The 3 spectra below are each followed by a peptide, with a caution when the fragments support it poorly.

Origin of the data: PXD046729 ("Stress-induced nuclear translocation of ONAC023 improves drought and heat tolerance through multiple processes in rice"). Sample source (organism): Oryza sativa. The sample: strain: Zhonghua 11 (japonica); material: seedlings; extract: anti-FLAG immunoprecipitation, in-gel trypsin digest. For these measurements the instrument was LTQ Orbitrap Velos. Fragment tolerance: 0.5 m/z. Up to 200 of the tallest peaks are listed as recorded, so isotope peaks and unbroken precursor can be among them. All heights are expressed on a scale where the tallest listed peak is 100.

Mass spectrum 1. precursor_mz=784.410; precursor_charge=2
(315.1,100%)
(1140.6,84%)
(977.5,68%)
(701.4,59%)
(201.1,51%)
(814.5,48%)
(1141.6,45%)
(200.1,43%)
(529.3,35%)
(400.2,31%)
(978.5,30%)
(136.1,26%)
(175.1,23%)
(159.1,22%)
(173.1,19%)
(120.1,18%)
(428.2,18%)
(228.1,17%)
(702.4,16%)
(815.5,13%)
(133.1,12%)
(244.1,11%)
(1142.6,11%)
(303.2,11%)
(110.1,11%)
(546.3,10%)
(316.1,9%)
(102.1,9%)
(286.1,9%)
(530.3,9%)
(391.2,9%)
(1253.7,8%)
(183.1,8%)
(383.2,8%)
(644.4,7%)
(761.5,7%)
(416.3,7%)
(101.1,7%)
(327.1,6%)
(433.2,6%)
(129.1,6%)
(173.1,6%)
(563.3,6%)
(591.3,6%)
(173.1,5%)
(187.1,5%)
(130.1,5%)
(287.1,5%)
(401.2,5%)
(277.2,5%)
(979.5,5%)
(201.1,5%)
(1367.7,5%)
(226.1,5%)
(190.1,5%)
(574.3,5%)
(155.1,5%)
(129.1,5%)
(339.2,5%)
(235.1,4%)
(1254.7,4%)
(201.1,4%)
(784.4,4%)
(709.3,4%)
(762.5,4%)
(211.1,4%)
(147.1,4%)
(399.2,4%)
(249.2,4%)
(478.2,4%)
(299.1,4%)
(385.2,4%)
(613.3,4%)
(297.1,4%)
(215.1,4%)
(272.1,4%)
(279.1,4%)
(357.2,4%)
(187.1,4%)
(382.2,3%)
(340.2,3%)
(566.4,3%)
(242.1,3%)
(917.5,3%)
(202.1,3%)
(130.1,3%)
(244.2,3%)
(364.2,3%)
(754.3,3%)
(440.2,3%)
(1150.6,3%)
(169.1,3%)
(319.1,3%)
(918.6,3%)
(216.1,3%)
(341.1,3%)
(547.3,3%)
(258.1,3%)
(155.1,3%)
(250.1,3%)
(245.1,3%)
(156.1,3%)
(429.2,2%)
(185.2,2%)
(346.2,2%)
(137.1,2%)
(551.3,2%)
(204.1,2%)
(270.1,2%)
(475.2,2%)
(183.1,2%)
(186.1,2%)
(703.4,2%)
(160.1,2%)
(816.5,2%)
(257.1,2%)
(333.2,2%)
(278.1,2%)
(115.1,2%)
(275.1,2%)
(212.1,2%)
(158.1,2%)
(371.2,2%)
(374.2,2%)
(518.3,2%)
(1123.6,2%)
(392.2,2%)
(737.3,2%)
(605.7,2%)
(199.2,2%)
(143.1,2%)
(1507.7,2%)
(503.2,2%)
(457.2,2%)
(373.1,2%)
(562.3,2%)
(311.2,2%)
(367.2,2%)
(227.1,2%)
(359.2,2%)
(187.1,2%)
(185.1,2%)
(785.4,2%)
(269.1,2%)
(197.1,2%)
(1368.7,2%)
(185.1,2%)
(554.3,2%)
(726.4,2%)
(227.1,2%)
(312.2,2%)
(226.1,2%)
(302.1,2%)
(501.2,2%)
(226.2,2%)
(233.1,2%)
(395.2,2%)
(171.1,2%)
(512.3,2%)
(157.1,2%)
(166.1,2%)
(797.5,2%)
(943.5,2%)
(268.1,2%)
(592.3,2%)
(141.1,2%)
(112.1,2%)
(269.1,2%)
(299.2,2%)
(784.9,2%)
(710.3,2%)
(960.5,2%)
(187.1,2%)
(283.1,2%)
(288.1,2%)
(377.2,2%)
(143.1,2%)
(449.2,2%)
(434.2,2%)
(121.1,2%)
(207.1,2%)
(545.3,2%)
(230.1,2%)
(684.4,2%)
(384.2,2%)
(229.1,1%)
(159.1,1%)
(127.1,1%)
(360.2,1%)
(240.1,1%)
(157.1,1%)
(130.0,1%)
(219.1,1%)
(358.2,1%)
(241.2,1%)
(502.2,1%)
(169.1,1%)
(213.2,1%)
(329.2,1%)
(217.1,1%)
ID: AKEVVVYAT(ph)VALPAG 0.55; alternatively AKEVVVY(ph)ATVALPAG 0.40
Same sequence; the site is what is uncertain.
Fragment annotation, taking the likeliest candidate: 129.1 y2-H2O, 136.1 imm Y, 147.1 y2, 183.1 b2-NH3, 200.1 b2, 226.1 y3-H2O, 244.1 y3, 339.2 y4-H2O, 357.2 y4, 400.2 a4, 428.2 y5 or b4, 1140.6 y11

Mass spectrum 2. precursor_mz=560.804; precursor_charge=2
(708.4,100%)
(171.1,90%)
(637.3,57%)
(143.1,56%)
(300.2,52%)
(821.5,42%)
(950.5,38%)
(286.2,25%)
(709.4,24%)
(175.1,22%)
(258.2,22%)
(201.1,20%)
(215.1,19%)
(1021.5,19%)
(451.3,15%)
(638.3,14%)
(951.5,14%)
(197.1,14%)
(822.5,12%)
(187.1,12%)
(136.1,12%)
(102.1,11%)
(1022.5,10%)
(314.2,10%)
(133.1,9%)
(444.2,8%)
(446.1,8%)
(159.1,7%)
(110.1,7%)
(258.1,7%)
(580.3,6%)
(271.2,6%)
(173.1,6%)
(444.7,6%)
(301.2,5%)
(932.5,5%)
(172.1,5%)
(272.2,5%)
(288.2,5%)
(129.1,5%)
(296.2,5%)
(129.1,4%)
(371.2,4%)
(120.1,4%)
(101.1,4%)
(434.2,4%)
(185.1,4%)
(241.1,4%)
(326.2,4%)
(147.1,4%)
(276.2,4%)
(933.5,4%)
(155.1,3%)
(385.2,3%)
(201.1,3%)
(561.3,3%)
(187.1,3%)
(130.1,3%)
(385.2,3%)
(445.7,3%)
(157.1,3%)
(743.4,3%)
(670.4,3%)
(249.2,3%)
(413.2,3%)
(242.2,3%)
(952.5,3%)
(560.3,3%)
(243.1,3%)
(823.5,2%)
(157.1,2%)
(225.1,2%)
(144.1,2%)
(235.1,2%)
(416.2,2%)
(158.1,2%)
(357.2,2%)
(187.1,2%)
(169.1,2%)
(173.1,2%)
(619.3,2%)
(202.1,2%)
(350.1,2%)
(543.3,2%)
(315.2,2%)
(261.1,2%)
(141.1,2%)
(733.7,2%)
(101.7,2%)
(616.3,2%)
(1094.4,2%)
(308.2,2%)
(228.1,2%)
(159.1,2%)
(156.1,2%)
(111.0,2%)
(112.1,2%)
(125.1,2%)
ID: unassigned

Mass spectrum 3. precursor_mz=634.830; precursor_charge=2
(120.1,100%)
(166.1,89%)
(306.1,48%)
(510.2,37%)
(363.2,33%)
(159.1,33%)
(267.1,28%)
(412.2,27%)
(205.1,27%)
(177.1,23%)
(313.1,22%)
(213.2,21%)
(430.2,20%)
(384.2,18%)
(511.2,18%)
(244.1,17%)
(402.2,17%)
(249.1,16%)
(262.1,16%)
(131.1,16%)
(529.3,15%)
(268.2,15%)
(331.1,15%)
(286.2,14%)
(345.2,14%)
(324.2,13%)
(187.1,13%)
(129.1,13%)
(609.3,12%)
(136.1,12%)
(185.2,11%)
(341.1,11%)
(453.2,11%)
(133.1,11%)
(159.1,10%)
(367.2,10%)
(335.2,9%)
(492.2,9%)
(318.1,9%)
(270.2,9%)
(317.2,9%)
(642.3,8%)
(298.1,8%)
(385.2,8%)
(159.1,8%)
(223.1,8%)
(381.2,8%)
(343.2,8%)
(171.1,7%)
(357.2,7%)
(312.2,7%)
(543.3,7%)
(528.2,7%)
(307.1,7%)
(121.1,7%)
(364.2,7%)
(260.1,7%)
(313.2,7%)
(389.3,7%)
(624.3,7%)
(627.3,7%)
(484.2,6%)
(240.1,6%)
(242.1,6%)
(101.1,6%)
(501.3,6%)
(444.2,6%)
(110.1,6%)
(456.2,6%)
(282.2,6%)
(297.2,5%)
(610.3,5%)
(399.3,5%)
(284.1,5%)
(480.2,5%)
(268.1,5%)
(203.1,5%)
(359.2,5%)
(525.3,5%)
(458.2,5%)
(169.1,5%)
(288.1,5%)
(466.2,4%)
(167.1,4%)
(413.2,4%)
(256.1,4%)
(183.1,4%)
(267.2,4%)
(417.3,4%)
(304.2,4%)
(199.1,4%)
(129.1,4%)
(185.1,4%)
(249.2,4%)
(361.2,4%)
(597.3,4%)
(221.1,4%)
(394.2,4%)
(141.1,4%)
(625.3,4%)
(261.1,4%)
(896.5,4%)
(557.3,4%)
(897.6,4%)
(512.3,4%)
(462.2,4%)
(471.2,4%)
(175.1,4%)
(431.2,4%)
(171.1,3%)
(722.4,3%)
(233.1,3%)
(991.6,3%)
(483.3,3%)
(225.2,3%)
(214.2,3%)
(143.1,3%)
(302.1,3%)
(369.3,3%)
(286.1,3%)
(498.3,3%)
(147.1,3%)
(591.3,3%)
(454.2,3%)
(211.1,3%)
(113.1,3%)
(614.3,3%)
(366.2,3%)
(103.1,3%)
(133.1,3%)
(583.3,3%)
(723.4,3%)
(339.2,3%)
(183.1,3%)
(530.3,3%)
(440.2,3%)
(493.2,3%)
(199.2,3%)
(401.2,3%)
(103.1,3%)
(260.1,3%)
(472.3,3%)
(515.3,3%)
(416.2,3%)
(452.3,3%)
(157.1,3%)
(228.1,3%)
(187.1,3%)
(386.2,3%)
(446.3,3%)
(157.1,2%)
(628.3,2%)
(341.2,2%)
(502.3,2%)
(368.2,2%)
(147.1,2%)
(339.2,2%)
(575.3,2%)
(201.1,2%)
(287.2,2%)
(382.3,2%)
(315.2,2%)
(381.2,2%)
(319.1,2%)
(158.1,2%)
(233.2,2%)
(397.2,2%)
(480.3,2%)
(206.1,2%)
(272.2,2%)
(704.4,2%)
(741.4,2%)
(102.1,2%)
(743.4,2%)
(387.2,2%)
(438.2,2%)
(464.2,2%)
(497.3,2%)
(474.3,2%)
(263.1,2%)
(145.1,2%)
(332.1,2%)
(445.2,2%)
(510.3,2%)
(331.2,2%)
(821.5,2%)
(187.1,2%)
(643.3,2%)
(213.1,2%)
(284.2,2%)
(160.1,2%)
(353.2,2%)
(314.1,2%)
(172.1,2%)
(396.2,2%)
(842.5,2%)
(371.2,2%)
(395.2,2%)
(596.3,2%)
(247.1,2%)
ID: no peptide assigned